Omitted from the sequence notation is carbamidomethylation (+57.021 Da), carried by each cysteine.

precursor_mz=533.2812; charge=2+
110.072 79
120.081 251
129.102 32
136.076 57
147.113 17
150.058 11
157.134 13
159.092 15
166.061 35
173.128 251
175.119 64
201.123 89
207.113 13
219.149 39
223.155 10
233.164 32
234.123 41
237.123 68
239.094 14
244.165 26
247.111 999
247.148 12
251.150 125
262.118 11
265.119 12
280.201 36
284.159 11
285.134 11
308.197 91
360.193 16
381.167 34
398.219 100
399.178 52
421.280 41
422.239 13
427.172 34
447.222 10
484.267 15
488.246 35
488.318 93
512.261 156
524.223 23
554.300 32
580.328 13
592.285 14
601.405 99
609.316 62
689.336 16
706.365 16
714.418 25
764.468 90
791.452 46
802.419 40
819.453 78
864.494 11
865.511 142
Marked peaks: 147.113 y1, 706.365 y7, 819.453 y8, 247.111 b2, 360.193 b3, 129.102 y1-H2O, 689.336 y7-NH3, 802.419 y8-NH3
Leading candidate: M(ox)VLGSSTQVK
Estimated confidence: likely
Observed mass: 1064.548 Da

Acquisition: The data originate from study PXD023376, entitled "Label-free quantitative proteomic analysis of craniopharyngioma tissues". This sample is of Homo sapiens origin. Digestion was done with trypsin. Data were collected with HCD fragmentation on Q Exactive Plus.